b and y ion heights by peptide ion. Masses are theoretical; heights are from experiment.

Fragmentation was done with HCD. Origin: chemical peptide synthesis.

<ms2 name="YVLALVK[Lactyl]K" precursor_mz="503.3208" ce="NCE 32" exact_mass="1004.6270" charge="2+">
<moz>743.503 263.139 347.229 630.419 559.381 446.297 147.113 376.223 842.571 372.255 280.194 315.713</moz>
<height>999 700 526 469 297 295 259 142 105 31 19 19</height>
<assignment>"y6" "b2" "y2" "y5" "y4" "y3" "y1" "b3" "y7" "y6^2" "y4^2" "y5^2"</assignment>
</ms2>

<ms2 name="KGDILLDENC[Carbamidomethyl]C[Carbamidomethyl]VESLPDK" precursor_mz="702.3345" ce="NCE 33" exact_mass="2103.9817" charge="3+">
<moz>359.193 688.351 640.403 787.420 147.113 755.430 559.309 527.319 947.450 884.472 414.235 262.140 998.515 472.277 301.151 1158.546 1107.481 554.244 499.761 1318.577 579.777 733.300</moz>
<height>999 387 291 259 230 196 192 189 155 151 135 128 121 104 87 70 66 42 42 42 41 31</height>
<assignment>"y3" "y6" "b6" "y7" "y1" "b7" "y5" "b5" "y8" "b8" "b4" "y2" "b9" "y4" "b3" "b10" "y9" "y9^2" "b9^2" "b11" "b10^2" "y12^2"</assignment>
</ms2>

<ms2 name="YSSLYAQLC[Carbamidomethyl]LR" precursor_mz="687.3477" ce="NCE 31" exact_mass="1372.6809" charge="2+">
<moz>923.477 760.413 175.119 689.376 1123.593 251.103 561.318 1036.561 448.234 1210.625 451.219 288.203 338.135 462.242 380.710 1199.577 345.192 685.319 614.282 926.462</moz>
<height>999 873 361 304 300 223 198 189 135 132 115 106 99 48 17 15 14 11 8 2</height>
<assignment>"y7" "y6" "y1" "y5" "y9" "b2" "y4" "y8" "y3" "y10" "b4" "y2" "b3" "y7^2" "y6^2" "b10" "y5^2" "b6" "b5" "b8"</assignment>
</ms2>

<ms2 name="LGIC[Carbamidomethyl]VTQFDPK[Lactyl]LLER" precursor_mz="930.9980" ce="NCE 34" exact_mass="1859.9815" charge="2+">
<moz>827.499 1318.700 1089.594 942.525 175.119 1217.652 1417.769 284.197 417.246 304.162 530.330 171.113 1577.799</moz>
<height>999 423 177 135 125 121 115 61 61 41 30 30 15</height>
<assignment>"y6" "y10" "y8" "y7" "y1" "y9" "y11" "b3" "y3" "y2" "y4" "b2" "y12"</assignment>
</ms2>

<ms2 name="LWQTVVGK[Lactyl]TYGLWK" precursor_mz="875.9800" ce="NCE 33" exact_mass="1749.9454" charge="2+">
<moz>1123.615 1024.546 300.171 1323.731 767.409 503.298 333.192 666.361 1222.683 147.113 1451.789 428.229 967.525 446.276 529.277 1305.684</moz>
<height>999 991 634 528 411 345 343 330 276 221 192 187 163 136 80 60</height>
<assignment>"y9" "y8" "b2" "y11" "y6" "y4" "y2" "y5" "y10" "y1" "y12" "b3" "y7" "y3" "b4" "b11"</assignment>
</ms2>

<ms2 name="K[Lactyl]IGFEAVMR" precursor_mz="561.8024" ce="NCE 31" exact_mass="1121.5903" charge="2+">
<moz>809.397 175.119 922.482 476.265 314.207 605.308 371.229 752.376 306.159 647.340 405.228 718.377 817.445</moz>
<height>999 193 148 121 120 93 66 60 41 19 14 6 3</height>
<assignment>"y7" "y1" "y8" "y4" "b2" "y5" "b3" "y6" "y2" "b5" "y3" "b6" "b7"</assignment>
</ms2>

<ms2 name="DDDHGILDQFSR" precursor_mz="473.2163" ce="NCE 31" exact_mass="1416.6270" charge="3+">
<moz>653.253 409.219 652.305 540.168 537.278 175.119 766.337 881.364 483.147 269.143 231.061 765.389 1009.422 327.130 383.198 383.672 270.588 594.294 935.495</moz>
<height>999 934 768 659 645 366 354 166 133 85 85 73 51 51 33 26 21 19 16</height>
<assignment>"b6" "y3" "y5" "b5" "y4" "y1" "b7" "b8" "b4" "y4^2" "b2" "y6" "b9" "b6^2" "y6^2" "b7^2" "b5^2" "y10^2" "y8"</assignment>
</ms2>

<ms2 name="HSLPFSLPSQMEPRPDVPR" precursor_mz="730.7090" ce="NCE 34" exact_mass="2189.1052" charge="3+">
<moz>175.119 926.972 225.098 371.240 272.172 338.182 1027.030 878.446 704.854 983.514 761.396 418.741 804.912 583.320 486.267</moz>
<height>999 911 719 660 299 268 185 179 161 128 104 102 93 76 58</height>
<assignment>"y1" "y16^2" "b2" "y3" "y2" "b3" "y18^2" "y15^2" "y12^2" "y17^2" "y13^2" "y7^2" "y14^2" "y5" "y4"</assignment>
</ms2>

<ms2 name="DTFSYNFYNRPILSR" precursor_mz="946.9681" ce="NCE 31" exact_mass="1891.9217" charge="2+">
<moz>889.455 175.119 585.372 217.082 451.182 262.151 364.150 375.235 1308.564 721.881 838.931 583.327 428.262 640.349 728.289 875.357 1718.817 509.793 765.397 488.319 1165.648 614.246 855.516 741.473 1279.691 1038.420 703.312 1518.701 654.786 816.396 1676.854 1442.754 1529.786</moz>
<height>999 537 420 191 137 125 93 86 85 69 58 50 42 42 36 35 34 33 28 27 24 23 20 18 17 12 11 9 9 7 7 6 2</height>
<assignment>"y14^2" "y1" "y5" "b2" "b4" "y2" "b3" "y3" "b10" "y11^2" "y13^2" "y9^2" "y7^2" "y10^2" "b6" "b7" "b14" "y8^2" "y12^2" "y4" "y9" "b5" "y7" "y6" "y10" "b8" "b11^2" "b12" "b10^2" "b13^2" "y13" "y11" "y12"</assignment>
</ms2>

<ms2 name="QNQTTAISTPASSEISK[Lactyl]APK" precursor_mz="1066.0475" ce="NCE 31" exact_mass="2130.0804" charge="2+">
<moz>1186.631 1374.711 1487.795 602.351 244.166 644.300 1287.679 243.109 315.203 371.167 472.215 1558.832 1042.516 757.384 147.113 515.319 844.416 593.819 573.263 1760.928 744.401 944.997 1018.542 992.995 1888.986 1113.553 931.509 1659.880 1089.579 715.435 844.477 944.468 1416.660</moz>
<height>999 951 328 234 217 206 195 189 162 160 127 110 87 85 81 72 70 49 48 42 40 40 39 35 30 18 15 12 9 9 7 6 5</height>
<assignment>"y11" "y13" "y14" "y5" "y2" "b6" "y12" "b2" "y3" "b3" "b4" "y15" "b10" "b7" "y1" "y4" "b8" "y11^2" "b5" "y17" "y14^2" "y18^2" "y9" "b19^2" "y18" "b11" "y8" "y16" "y10" "y6" "y7" "b18^2" "b14"</assignment>
</ms2>